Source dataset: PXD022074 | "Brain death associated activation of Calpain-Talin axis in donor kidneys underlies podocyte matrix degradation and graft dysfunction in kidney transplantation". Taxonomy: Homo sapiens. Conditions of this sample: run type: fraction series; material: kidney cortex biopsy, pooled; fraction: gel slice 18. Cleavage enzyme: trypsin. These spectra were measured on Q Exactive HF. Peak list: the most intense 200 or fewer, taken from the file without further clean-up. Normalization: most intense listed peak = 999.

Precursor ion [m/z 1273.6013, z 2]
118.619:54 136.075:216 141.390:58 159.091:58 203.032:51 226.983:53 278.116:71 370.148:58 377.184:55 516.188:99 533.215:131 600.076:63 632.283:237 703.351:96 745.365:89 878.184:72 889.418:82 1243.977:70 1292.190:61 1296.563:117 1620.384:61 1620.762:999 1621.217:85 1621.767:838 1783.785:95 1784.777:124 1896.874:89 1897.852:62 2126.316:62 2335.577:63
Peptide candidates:
1. SWGGYVLYPQVMEFWQGQTNR (90%)
Modifications: none
Formula: C118H164N30O32S
Calculated monoisotopic mass: 2545.1849 Da
Precursor mass error: +1.2 ppm
Cleavages seen: 6 of 20
Protein match: Pyridoxine-5'-phosphate oxidase (PNPO, Q9NVS9)
Residues: 205-225
Species: Homo sapiens
Neutral mass: 2545.188 Da
Residues the ladder does not order: S1-V6, P9-V11, M12-F14, Q16-R21
Fragment matches:
y13 1620.762
y13 iso1 1621.767
b6-H2O 632.283
immonium Y 136.075
b5-H2O 533.215
y14 iso1 1784.777
y10 1296.563
y6 703.351
y14 1783.785
b7-H2O 745.365
y15 1896.874
y7 889.418
b4-H2O 370.148
immonium W 159.091